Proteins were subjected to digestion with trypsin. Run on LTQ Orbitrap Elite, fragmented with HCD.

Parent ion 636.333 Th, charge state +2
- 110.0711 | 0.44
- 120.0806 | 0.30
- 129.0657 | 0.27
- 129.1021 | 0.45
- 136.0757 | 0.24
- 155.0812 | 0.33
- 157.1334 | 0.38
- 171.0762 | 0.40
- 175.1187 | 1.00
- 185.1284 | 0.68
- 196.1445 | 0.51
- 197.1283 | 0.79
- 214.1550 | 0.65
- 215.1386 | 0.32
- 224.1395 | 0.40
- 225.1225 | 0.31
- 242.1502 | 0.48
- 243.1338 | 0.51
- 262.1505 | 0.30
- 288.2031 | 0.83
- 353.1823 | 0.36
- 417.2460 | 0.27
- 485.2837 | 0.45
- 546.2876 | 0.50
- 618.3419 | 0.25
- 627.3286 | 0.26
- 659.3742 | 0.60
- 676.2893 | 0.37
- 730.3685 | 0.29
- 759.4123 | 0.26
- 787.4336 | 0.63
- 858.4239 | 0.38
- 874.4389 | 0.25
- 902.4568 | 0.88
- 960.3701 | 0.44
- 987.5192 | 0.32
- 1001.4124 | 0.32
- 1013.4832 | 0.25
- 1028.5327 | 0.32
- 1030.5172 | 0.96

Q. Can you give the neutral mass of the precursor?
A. The m/z less the proton mass (1.00728), all multiplied by 2, is 1270.651 Da.

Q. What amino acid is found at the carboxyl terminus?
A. Arginine, i.e. R.

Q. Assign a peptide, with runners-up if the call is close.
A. QLQDQLEEIR
Confidence: 99%

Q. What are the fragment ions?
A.
y1 175.1187
y2 288.2031
y3 417.2460
y4 546.2876
y5 659.3742
y6 787.4336
y7 902.4568
y8 1030.5172
b2 242.1502
y8-NH3 1013.4832
b2-H2O 224.1395
b2-NH3 225.1225
b3-NH3 353.1823
a2 214.1550
precursor-H2O 2+ 627.3286
Probable co-eluting peptide: IEGIQNMPNVR (2+), giving b2 243.1338, y4 485.2837, y6 730.3685, y7 858.4239, y9 1028.5327